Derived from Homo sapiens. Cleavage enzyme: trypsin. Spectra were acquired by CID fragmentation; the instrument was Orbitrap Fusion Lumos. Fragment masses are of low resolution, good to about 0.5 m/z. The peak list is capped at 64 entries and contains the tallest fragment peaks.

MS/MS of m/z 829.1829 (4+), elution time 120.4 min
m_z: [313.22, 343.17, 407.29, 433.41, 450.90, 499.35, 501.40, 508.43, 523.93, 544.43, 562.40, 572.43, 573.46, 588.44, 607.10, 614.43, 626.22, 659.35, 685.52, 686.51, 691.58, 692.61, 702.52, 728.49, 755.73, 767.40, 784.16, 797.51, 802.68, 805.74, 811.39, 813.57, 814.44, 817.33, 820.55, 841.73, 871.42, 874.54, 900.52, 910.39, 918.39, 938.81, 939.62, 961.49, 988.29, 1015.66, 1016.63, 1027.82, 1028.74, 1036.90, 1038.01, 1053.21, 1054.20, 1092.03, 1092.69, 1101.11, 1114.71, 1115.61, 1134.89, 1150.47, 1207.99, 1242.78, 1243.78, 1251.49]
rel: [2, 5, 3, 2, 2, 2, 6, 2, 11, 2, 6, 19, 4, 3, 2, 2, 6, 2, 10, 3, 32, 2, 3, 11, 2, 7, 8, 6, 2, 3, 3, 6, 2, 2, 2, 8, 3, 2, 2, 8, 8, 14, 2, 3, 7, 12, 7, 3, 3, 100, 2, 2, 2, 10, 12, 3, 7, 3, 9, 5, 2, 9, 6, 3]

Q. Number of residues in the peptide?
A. 26 residues.

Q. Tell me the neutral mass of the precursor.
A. (m/z − 1.00728) × 4 = 3312.702 Da.

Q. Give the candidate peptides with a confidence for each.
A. (tmt)-SLAALQSDVQPVGHDYVEEVRNDEGK(tmt), probability 0.99

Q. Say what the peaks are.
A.
m/z 1036.90: y16^2
m/z 691.58: y16^3
m/z 572.43: b4
m/z 938.81: y14^2 or y23^3
m/z 1015.66: b8
m/z 523.93: y7^2
m/z 728.49: y17-H2O^3 or y17-NH3^3
m/z 1092.03: y17-NH3^2 or y17-H2O^2
m/z 685.52: b5
m/z 1134.89: b19^2
m/z 1242.78: b10
m/z 841.73: y12^2
m/z 784.16: y11^2
m/z 1016.63: b8+i
m/z 988.29: y15^2
m/z 1114.71: b9
m/z 813.57: b6
m/z 501.40: b3
m/z 562.40: y3
m/z 1243.78: b10+i
m/z 573.46: b4+i
m/z 702.52: y10^2
m/z 1115.61: b9+i
m/z 686.51: b5+i
m/z 588.44: y8^2
m/z 900.52: b7
m/z 814.44: b6+i